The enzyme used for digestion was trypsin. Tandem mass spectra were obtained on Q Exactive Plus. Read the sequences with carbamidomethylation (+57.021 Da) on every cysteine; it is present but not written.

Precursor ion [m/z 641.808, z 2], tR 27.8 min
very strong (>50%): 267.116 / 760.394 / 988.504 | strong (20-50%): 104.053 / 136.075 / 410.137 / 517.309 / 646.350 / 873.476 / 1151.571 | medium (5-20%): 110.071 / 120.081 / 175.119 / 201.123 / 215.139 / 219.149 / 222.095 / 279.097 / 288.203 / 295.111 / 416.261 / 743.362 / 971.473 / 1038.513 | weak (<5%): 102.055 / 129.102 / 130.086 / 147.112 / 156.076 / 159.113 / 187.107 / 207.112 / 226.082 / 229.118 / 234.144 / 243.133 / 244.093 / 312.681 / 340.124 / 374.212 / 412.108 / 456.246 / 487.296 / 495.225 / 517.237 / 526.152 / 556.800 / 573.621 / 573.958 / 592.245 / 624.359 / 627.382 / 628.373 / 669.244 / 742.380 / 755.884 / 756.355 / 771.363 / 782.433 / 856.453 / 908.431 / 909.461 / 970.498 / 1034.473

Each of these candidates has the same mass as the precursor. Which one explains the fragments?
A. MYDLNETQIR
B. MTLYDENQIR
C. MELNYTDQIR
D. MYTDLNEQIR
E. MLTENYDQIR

A - MYDLNETQIR.

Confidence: 99%
Labelled peaks: 175.119 = y1, 288.203 = y2, 416.261 = y3, 517.309 = y4, 646.350 = y5, 760.394 = y6, 873.476 = y7, 988.504 = y8, 1151.571 = y9, 295.111 = b2, 410.137 = b3, 742.380 = y6-18, 743.362 = y6-17, 856.453 = y7-17, 970.498 = y8-18, 971.473 = y8-17, 267.116 = a2, 201.123 = internal DL-28, 226.082 = internal NE-18, 229.118 = internal DL, 244.093 = internal NE, 279.097 = internal YD, 102.055 = imm E, 104.053 = imm M, 136.075 = imm Y